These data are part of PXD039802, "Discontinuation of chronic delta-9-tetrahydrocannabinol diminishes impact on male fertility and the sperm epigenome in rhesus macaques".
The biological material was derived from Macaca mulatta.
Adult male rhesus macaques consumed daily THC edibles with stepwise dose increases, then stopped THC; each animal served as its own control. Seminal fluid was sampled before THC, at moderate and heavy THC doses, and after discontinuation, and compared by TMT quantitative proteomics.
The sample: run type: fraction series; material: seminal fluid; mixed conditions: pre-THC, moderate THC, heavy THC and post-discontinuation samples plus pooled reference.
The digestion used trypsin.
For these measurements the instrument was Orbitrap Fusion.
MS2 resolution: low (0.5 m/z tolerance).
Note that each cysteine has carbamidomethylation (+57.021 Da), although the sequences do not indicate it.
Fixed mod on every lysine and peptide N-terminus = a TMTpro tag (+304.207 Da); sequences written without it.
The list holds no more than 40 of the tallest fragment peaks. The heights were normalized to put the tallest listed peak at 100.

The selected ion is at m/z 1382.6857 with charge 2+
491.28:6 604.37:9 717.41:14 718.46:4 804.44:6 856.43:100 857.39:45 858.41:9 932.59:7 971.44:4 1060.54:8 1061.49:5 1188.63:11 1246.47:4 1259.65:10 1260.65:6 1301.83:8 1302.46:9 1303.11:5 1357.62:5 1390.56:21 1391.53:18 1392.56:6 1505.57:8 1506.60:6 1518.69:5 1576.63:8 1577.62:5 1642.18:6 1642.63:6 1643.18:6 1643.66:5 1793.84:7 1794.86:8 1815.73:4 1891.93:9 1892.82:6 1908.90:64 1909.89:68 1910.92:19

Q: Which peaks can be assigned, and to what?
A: 856.43 y7, 971.44 y8 +D, 1246.47 y10 +FQ, 1390.56 y12 +GS, 1505.57 y13 +D, 1576.63 y14 +A, 491.28 b1 +W, 604.37 b2 +L, 717.41 b3 +L, 804.44 b4 +S, 932.59 b5 +Q, 1060.54 b6 +Q, 1188.63 b7 +Q, 1259.65 b8 +A, 1518.69 b11 +DGS, 1793.84 b13 +FQ, 1908.90 b14 +D, 1815.73 y16-NH3, 1357.62 b9-NH3, 1891.93 b14-NH3, 718.46 b3 isotope, 857.39 y7 isotope, 1061.49 b6 isotope, 1260.65 b8 isotope, 1391.53 y12 isotope, 1506.60 y13 isotope, 1577.62 y14 isotope, 1794.86 b13 isotope, 1892.82 b14-NH3 isotope, 1909.89 b14 isotope

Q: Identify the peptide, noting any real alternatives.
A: WLLSQQQADGSFQDPCPVLDR, 0.99